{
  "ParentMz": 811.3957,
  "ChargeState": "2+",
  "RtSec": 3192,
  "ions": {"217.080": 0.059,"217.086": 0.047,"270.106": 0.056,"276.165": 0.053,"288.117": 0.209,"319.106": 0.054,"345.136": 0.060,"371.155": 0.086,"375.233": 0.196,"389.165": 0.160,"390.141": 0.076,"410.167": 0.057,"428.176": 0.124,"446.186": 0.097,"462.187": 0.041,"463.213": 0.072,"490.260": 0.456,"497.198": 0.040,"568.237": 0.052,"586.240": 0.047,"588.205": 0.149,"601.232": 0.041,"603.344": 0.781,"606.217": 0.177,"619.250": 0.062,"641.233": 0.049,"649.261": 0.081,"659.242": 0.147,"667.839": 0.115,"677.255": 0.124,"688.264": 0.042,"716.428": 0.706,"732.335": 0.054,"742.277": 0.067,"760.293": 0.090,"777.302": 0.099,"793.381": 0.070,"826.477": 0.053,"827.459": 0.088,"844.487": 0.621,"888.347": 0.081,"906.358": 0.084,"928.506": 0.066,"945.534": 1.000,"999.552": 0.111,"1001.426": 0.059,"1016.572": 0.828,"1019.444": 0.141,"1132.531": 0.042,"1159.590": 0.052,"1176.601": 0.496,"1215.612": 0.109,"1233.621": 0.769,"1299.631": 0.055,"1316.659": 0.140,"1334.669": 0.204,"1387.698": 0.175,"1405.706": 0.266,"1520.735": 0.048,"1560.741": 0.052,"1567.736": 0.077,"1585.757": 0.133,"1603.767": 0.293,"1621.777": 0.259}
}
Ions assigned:
217.080	b2
270.106	b3-H2O
276.165	y2
288.117	b3
319.106	internal TGC[+57.0215]
371.155	b4-H2O
375.233	y3
389.165	b4
390.141	internal ATGC[+57.0215]
428.176	b5-H2O
446.186	b5
490.260	y4
588.205	b6-H2O
603.344	y5
606.217	b6
649.261	a7
659.242	b7-H2O
667.839	y12++
677.255	b7
716.428	y6
760.293	b8-H2O
826.477	y7-H2O
827.459	y7-NH3
844.487	y7
888.347	b9-H2O
906.358	b9
928.506	y8-NH3
945.534	y8
999.552	y9-NH3
1001.426	b10-H2O
1016.572	y9
1019.444	b10
1132.531	b11
1176.601	y10
1215.612	y11-H2O
1233.621	y11
1316.659	y12-H2O
1334.669	y12
1387.698	y13-H2O
1405.706	y13
1520.735	y14
1621.777	parent
Assignment: TDATGC[+57.0215]ATQIIDVTR (prob. 99%)
Mods: carbamidomethylation on C6
Molecular formula: C65H112N20O26S
Calculated monoisotopic mass: 1620.7777 Da
Bond coverage: 13 of 14
Source protein: Alpha-2-macroglobulin isoform X1 (LOC106612540, A0ABM3FAX4)
Protein positions: 296-310
Neutral mass: 1620.777 Da
Order not fixed by the main ion series: T14-R15

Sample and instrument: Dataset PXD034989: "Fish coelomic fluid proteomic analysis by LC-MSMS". The digest was prepared with trypsin. Spectrometer: timsTOF Pro.